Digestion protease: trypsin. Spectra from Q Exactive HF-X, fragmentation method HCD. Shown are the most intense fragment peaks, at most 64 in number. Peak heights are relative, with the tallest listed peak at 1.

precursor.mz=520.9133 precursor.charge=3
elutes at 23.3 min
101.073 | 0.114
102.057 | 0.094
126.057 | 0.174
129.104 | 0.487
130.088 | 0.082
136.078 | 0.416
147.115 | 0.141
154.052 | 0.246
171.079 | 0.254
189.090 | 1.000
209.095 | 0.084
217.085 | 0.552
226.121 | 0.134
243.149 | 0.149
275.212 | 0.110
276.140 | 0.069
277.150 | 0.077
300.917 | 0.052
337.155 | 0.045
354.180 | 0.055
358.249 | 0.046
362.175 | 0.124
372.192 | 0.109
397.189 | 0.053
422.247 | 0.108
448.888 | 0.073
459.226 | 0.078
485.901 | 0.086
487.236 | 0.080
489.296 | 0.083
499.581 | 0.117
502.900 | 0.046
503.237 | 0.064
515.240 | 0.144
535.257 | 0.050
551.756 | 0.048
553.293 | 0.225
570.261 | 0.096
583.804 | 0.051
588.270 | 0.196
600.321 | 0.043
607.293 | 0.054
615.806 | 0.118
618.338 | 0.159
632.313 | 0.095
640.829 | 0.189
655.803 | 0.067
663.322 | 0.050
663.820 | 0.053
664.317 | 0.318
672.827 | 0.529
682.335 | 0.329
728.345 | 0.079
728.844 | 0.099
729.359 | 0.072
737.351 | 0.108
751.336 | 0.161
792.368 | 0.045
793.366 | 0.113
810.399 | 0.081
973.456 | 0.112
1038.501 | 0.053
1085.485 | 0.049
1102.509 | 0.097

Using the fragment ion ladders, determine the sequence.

The uncharged mass of the precursor at m/z 520.9133 (3+) is 1559.718 Da.

Reading the y ions from the C-terminus, with water plus a proton (19.018) as the start:
y1 147.115: +128.097 = K
y2 275.212: +128.097 = K
y3 422.247: +147.035 = M(+15.99)
y4 553.293: +131.046 = M
y5 682.335: +129.042 = E
y6 810.399: +128.064 = Q
y7 973.456: +163.057 = Y
y8 1102.509: +129.053 = E
Gap from the last y ion to MH+: 458.22 = a stretch that the mass alone does not identify

b ions, from the N-terminus, starting at a proton (1.007):
b2 217.085: +216.078 = a gap that fits D + T, or E + S (order open)
b4 459.226: +242.141 = a gap that fits E + L/I, or K + N (order open)
b5 588.270: +129.044 = E
b6 751.336: +163.066 = Y

Putting the steps together: <gap 216.078><gap 242.141>EYQEMM[Oxidation]KK. This is not a full sequence.

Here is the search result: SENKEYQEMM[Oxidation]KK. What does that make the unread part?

Gap 216.078 -> SE (216.075)
Gap 242.141 -> NK (242.138)
Calculated mass 1559.696 Da; observed 1559.718 Da.

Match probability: 0.95
Labelled peaks: 101.073 [Q immonium], 102.057 [E immonium], 129.104 [y1-H2O], 130.088 [y1-NH3], 136.078 [Y immonium], 147.115 [y1], 189.090 [a2], 217.085 [b2], 243.149 [internal-NK], 275.212 [y2], 276.140 [internal-M[Oxidation]K], 277.150 [y4^2], 354.180 [internal-ENK-H2O], 358.249 [y3-CH4SO], 372.192 [internal-ENK], 397.189 [y6-NH3^2], 422.247 [y3], 448.888 [y10^3], 459.226 [b4], 487.236 [y7^2], 489.296 [y4-CH4SO], 499.581 [precursor-CH4SO^3], 515.240 [precursor-NH3^3], 535.257 [internal-NKEY], 551.756 [y8^2], 553.293 [y4], 570.261 [b5-H2O], 583.804 [y9-CH4SO^2], 588.270 [b5], 607.293 [y9-NH3^2], 615.806 [y9^2], 618.338 [y5-CH4SO], 640.829 [y10-CH4SO^2], 663.820 [y10-H2O^2], 672.827 [y10^2], 682.335 [y5], 728.345 [y11-H2O^2], 728.844 [y11-H2O^2 iso1], 737.351 [y11^2], 751.336 [b6], 793.366 [y6-NH3], 810.399 [y6], 973.456 [y7], 1038.501 [y8-CH4SO], 1085.485 [y8-NH3], 1102.509 [y8]